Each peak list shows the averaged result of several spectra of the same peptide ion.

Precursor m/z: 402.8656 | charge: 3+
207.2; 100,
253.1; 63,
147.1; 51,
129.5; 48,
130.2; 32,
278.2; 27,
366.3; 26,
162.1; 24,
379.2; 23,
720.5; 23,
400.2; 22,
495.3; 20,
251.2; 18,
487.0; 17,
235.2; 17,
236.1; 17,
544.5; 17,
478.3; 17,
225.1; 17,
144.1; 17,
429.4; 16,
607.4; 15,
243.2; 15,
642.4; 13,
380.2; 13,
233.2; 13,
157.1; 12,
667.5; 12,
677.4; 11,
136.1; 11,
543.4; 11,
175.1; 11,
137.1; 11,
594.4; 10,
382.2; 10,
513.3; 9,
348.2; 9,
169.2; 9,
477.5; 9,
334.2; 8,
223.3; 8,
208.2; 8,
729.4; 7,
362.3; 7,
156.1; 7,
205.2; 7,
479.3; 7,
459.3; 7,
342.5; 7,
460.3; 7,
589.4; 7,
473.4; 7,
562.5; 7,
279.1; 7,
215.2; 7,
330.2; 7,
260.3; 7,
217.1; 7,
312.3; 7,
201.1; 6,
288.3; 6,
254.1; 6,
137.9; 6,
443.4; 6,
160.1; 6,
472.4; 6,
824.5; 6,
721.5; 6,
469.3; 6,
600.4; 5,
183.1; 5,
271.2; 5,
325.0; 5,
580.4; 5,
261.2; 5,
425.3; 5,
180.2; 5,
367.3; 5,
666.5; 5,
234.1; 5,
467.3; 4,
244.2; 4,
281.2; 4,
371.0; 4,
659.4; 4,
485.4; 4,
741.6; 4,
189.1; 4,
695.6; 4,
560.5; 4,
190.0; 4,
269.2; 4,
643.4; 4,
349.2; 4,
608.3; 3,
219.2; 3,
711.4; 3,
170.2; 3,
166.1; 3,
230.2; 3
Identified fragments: y1 = 147.1; y2 = 278.2; y3 = 379.2; y4 = 478.3; y5 = 607.4; y6 = 720.5; y7(2+) = 429.4; y8(2+) = 487.0; b2 = 235.2; b5 = 600.4; b6 = 729.4; y1-NH3 = 130.2; y3-NH3 = 362.3; b2-H2O = 217.1; a2 = 207.2; y4+i = 479.3; y5+i = 608.3; y6+i = 721.5
Possible peptides:
* SFDHLEVTMK (99%)
Modified residues: none
Explained intensity: 33%
Bond coverage: 8 of 9

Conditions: The sample comes from Zea mays. The fragments were produced by HCD. Fragments were measured at unit resolution, so match them within 0.5 m/z.